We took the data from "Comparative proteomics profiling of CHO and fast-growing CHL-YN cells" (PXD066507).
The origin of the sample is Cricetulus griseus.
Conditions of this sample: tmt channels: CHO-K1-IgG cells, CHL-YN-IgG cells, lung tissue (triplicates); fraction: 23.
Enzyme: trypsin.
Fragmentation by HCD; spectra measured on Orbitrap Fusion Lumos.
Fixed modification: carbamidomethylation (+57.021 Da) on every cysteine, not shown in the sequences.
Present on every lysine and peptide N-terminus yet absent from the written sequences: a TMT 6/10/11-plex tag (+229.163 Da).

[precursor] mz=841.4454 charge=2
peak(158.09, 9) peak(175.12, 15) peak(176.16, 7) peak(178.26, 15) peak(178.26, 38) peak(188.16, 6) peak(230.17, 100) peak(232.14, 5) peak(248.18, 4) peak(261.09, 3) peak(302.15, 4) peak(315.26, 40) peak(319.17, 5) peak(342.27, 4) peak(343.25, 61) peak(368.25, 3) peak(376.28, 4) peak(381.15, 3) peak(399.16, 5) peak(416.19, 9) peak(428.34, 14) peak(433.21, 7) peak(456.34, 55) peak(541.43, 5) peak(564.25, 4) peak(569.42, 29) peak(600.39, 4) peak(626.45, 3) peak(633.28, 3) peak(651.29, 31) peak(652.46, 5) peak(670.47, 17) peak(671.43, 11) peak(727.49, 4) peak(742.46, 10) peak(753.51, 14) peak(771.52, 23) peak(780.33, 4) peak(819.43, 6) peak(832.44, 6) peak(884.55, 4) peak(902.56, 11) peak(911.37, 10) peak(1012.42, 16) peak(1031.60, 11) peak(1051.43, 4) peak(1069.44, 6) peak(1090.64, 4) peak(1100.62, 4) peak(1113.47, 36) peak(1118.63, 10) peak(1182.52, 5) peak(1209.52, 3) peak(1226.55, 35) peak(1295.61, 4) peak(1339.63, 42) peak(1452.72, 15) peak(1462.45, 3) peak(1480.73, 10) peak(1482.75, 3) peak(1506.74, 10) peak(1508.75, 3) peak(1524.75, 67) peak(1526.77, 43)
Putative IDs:
1. LLLTTMESMNSGR: very strong, 99%
PTMs: only the fixed ones; Molecular formula: C67[13C]4H125N18[15N]O23S2; Monoisotopic mass: 1680.8742 Da; Precursor error: +1.2 ppm; Bonds covered: 12 of 12; Observed mass: 1680.876 Da; Residues whose order the peaks leave open: none
Peak assignments:
  158.09 y1-17
  175.12 y1
  230.17 intact tag
  232.14 y2
  261.09 int. ME
  302.15 y3-17
  315.26 a1
  319.17 y3
  343.25 b1
  416.19 y4-17
  428.34 a2
  433.21 y4
  456.34 b2
  541.43 a3
  564.25 y5
  569.42 b3
  633.28 y6-18
  651.29 y6
  652.46 b4-18
  670.47 b4
  753.51 b5-18
  771.52 b5
  780.33 y7
  832.44 prec-18^2
  884.55 b6-18
  902.56 b6
  911.37 y8
  1012.42 y9
  1031.60 b7
  1090.64 a8
  1100.62 b8-18
  1113.47 y10
  1118.63 b8
  1209.52 y11-17
  1226.55 y11
  1339.63 y12